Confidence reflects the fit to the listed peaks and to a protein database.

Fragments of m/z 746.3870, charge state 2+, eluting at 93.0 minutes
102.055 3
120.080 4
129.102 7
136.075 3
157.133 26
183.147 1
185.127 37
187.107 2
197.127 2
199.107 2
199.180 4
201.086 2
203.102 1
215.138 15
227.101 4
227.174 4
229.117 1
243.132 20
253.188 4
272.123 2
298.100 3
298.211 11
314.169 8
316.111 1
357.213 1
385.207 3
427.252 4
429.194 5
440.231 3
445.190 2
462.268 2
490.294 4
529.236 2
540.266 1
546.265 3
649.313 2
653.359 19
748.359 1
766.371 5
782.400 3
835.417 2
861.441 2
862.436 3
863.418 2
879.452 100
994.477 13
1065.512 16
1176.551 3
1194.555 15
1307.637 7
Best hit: ALLEADPEYRTTL
Conf.: firm
Modifications: none
Molecular formula: C66H106N16O23
Error: -1.5 ppm
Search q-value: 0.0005
Protein: Small ribosomal subunit protein uS9 (rpsI, P21470)
Position in protein: 86-98
Species: Bacillus subtilis
Precursor neutral mass: 1490.759 Da
Cleavage: one end was not made by the enzyme
Matched peaks:
102.055: Imm-E
136.075: Imm-Y
157.133: a2
185.127: b2
199.107: internal-PE-CO
199.180: internal-LL-CO
201.086: internal-EA
203.102: internal-TT
215.138: y2-H2O
227.101: internal-PE
227.174: internal-LL
243.132: internal-LE
298.100: internal-EAD-H2O
298.211: b3
314.169: internal-LEA
316.111: internal-EAD
427.252: b4
429.194: internal-LEAD
440.231: y7^2
490.294: y4
546.265: internal-PEYR
653.359: y5
748.359: internal-PEYRTT
782.400: y6
861.441: y7-H2O
879.452: y7
994.477: y8
1065.512: y9
1176.551: y10-H2O
1194.555: y10
1307.637: y11

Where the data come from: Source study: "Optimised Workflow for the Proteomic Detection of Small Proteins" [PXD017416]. The sample under study is from Bacillus subtilis subsp. subtilis str. 168. enzyme=trypsin. Fragmentation was done with HCD.